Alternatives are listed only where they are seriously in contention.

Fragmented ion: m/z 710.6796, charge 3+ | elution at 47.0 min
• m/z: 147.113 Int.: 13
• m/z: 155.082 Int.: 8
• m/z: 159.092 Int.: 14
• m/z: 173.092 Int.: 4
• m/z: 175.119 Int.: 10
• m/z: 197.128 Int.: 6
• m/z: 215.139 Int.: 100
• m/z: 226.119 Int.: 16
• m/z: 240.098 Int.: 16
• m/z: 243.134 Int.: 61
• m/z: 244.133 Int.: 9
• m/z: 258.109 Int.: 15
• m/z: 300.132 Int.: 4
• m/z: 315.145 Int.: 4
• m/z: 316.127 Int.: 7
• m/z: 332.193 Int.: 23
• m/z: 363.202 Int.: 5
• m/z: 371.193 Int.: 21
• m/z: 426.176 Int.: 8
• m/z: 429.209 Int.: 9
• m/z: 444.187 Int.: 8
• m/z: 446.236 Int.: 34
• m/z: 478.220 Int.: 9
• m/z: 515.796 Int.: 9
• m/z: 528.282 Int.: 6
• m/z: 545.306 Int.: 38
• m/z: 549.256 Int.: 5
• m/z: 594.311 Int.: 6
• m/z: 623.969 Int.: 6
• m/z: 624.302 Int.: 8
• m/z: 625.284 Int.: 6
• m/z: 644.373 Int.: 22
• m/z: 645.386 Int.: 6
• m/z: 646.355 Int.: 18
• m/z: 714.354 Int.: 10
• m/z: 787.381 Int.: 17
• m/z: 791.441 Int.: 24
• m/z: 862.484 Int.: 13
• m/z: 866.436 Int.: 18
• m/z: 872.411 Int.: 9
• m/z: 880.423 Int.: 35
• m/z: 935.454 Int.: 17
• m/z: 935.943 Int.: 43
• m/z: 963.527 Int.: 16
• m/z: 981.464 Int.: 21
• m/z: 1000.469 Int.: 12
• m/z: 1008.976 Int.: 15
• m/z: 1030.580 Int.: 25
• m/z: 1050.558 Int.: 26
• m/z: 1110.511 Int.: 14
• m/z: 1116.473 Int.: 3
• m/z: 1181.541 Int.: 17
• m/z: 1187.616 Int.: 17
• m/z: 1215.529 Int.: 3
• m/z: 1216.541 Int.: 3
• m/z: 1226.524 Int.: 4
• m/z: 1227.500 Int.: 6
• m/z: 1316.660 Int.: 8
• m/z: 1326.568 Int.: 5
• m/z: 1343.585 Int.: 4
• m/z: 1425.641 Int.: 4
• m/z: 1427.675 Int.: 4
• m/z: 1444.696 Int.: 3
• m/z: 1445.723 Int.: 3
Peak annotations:
mz,ion
147.113,y1+
332.193,y3+
446.236,y4+
545.306,y5+
644.373,y6+
791.441,y7+
862.484,y8+
963.527,y9+
1050.558,y10+
1187.616,y11+
594.311,y11++
1316.660,y12+
787.381,y14++
880.423,y15++
1008.976,y17++
243.134,b2+
371.193,b3+
429.209,y4-NH3+
528.282,y5-NH3+
714.354,y13-NH3++
935.454,y16-H2O++
935.943,y16-NH3++
1000.469,y17-NH3++
215.139,a2+
155.082,internal-TA-H2O
173.092,internal-TA
240.098,internal-EQ-H2O
258.109,internal-EQ
300.132,internal-NGQ
315.145,internal-QW
316.127,internal-WE
426.176,internal-EQW-H2O
444.187,internal-EQW
159.092,imm W
ID: IEQWEQEHSTAFVVNGQK
Chance of being right: 99%
Modifications: none | Precursor mass error: -0.4 ppm | Explained intensity: 72% | Protein match: Protein regulator of cytokinesis 1 (Prc1, Q99K43) | Position in protein: 410-427 | Species: Mus musculus | Measured neutral mass: 2129.017 Da | Order not fixed by the main ion series: E5-Q6, G16-Q17

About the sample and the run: Sample: Mus musculus. Experimental condition: material: nuclear extract; extract: GFP-trap immunoprecipitate. The digest was prepared with trypsin. Peptides were fragmented with HCD and the spectra were recorded on Q Exactive HF-X.